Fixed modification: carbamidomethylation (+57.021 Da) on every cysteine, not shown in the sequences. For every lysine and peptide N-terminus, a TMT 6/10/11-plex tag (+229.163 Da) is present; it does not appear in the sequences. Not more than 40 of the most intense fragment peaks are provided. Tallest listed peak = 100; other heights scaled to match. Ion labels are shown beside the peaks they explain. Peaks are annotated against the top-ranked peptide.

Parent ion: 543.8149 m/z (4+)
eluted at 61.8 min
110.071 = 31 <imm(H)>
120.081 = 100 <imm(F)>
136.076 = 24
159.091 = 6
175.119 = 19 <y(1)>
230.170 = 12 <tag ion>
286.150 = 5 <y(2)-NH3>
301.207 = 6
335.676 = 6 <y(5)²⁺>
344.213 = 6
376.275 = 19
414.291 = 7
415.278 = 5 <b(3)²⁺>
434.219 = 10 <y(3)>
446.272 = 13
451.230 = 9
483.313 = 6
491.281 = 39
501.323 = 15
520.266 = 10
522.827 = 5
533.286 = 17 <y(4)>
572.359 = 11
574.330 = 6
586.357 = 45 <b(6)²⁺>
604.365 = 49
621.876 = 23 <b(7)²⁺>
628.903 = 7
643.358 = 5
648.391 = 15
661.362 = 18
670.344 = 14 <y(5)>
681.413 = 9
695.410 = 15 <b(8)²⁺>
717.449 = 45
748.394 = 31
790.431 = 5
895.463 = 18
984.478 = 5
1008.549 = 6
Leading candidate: LEKINDAFLHVMQR
Est. probability: 0.99
Alternatives: none in contention
Elemental formula: C92[13C]8H164N24[15N]2O25S; Mass error: +0.7 ppm; Share of listed intensity explained: 43%; Cleavages seen: 8 of 13; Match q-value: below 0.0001; Protein match: Quinone oxidoreductase-like protein 2 (Cryzl2, Q3UNZ8); Residues: 326-339; Precursor neutral mass: 2171.230 Da

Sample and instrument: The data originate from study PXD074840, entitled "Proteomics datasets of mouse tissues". Biological source: Mus musculus. Sample conditions: strain: C57BL/6N; sex: male and female mixed in TMT set. The sample was digested using trypsin. These are HCD spectra acquired on Orbitrap Exploris 240.